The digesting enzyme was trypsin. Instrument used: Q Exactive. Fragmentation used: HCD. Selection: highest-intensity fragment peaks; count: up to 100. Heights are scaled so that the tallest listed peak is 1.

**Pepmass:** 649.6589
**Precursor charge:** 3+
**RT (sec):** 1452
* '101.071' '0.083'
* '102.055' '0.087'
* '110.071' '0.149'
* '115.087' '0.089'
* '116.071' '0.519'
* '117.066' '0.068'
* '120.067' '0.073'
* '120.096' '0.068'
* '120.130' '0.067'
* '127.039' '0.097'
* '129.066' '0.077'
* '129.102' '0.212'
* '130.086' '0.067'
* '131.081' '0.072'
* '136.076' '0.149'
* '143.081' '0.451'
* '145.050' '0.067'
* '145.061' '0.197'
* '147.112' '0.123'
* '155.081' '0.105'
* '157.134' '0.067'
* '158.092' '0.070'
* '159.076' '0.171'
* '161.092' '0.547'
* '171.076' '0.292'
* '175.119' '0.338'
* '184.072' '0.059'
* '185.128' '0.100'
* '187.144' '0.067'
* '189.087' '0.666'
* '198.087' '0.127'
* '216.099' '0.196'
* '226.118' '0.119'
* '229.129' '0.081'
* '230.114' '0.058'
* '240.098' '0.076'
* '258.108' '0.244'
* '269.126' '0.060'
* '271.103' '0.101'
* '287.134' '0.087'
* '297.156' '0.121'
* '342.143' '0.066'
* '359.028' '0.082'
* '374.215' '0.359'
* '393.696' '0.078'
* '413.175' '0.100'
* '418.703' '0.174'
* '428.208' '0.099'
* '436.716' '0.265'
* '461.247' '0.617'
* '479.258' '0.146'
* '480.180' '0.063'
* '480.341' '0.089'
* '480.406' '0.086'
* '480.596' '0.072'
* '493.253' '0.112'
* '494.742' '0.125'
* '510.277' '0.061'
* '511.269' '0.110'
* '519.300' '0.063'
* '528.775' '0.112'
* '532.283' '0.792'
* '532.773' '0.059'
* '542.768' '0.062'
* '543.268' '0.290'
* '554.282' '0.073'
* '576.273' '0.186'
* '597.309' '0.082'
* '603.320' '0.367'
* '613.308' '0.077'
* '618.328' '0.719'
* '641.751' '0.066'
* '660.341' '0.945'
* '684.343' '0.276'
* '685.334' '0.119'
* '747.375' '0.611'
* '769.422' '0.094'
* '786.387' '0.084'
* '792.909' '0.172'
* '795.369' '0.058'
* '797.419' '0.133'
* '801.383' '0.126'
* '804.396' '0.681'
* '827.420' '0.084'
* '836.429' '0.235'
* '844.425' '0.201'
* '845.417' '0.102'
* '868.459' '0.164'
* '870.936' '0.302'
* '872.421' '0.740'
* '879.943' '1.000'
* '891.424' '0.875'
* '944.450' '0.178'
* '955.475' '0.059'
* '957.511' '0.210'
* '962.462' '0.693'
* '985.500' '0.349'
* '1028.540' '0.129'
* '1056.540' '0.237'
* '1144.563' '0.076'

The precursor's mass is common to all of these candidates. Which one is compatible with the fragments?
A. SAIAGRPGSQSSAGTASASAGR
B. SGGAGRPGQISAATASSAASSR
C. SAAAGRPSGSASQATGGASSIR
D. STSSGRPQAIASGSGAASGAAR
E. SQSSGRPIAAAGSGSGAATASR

Option D. Matched b and y ions per candidate: 4 for A, 3 for B, 3 for C, 22 for D and 2 for E.

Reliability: 99%
Explained peaks: y20 2+ (879.943); y8 (660.341); y11 (891.424); y6 (532.283); b9 (872.421); y12 (962.462); y10 (804.396); b2 (189.087); y5 (461.247); y9 (747.375); a2 (161.092); int. AA (143.081); y7 (603.320); y4 (374.215); b10 (985.500); y1 (175.119); y20-H2O 2+ (870.936); b2-H2O (171.076); b9 2+ (436.716); b3-H2O (258.108); b11 (1056.540); y19 2+ (836.429); a10 (957.511); a9 (844.425); int. SG (145.061); int. ASG (216.099); b6 (576.273); y12-H2O (944.450); y18 2+ (792.909); int. AS (159.076); a11 (1028.540); int. ASG-H2O (198.087); b8 (801.383); int. PQA (297.156); int. PQ (226.118); b10 2+ (493.253); b11 2+ (528.775); int. AI (185.128); int. AA-CO (115.087); int. SGAA (287.134); y19-H2O 2+ (827.420); y10-H2O (786.387); imm(Q) (101.071); y2-NH3 (229.129); y10-H2O 2+ (393.696); int. GA (129.066); int. AS-CO (131.081); y1-NH3 (158.092); int. SG-CO (117.066); int. AI-CO (157.134); int. AAS (230.114)